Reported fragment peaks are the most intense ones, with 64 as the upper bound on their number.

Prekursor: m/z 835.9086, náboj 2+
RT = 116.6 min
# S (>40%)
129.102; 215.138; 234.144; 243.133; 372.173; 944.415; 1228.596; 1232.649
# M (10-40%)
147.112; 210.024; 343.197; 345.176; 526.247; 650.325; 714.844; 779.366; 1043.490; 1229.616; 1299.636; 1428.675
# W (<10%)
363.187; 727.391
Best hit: IEEAGKVTWMYESK, probability 0.99
Modified residues: none | Precursor mass error: +0.3 ppm | Matched intensity: 85% | Source protein: GST N-terminal domain-containing protein (PP_1822, Q88LV5) | Location: 97-110 | Taxon: Pseudomonas putida | Precursor neutral mass: 1669.803 Da | Residues the ladder does not order: G5-K6, T8-M10
Peak identities: 129.102 y1-H2O, 147.112 y1, 215.138 a2, 234.144 y2, 243.133 b2, 345.176 y3-H2O, 363.187 y3, 372.173 b3, 526.247 y4, 650.325 y11^2, 714.844 y12^2, 727.391 b7, 779.366 y13^2, 944.415 y7, 1043.490 y8, 1228.596 y10, 1299.636 y11, 1428.675 y12

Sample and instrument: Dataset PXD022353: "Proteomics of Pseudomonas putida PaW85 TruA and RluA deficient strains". This one is from Pseudomonas putida KT2440. Recorded for this sample: strain: PaW85 (KT2440 isogenic); material: whole cells; genotype: rluA deletion; medium: M9 glucose + casamino acids; time: mid-log phase. Digestion protease: trypsin. The peptides were measured on LTQ Orbitrap XL.